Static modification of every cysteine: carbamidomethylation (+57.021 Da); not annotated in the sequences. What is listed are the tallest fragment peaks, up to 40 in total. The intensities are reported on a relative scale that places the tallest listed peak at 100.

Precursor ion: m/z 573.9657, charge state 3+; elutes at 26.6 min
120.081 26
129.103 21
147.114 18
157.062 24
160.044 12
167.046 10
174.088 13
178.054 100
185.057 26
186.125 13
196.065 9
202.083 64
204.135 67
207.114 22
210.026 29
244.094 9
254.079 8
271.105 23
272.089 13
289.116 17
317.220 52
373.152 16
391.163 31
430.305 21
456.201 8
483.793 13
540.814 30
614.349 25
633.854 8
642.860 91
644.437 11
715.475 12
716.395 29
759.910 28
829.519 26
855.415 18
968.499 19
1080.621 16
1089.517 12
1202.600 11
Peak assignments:
120.081	imm(F)
129.103	y1-H2O
147.114	y1
174.088	a2
185.057	b2-NH3
186.125	y2-H2O
202.083	b2
204.135	y2
271.105	b3-H2O
272.089	b3-NH3
289.116	b3
317.220	y3
430.305	y4
483.793	y9++
540.814	y11++
614.349	y12++
633.854	y13-H2O++
642.860	y13++
644.437	y6
715.475	y7
716.395	y14++
759.910	y15++
829.519	y8
1080.621	y11
Sequences that fit:
1) SNSFGFGGHNATIILGK (confidence 0.99)
Molecular formula: C77H118N22O23 | Mass error: +0.7 ppm | Explained intensity: 66% | From protein: 3-oxoacyl-[acyl-carrier-protein] synthase 2 (fabF, Q1PYH6) | Observed mass: 1718.875 Da | Cleavage: one end was not made by the enzyme | Residues the ladder does not order: S1-N2, T12-I13

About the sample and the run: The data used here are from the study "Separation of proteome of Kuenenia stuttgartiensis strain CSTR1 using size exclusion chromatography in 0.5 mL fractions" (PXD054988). Organism of origin: Candidatus Kuenenia stuttgartensis. Cell extract of the anammox bacterium Kuenenia stuttgartiensis strain CSTR1 was separated by size exclusion chromatography into 0.5 mL fractions. Each fraction and the crude extract were analysed by shotgun proteomics to map protein elution profiles. Digestion of the proteins employed trypsin. Instrument: Orbitrap Fusion; fragmentation: HCD.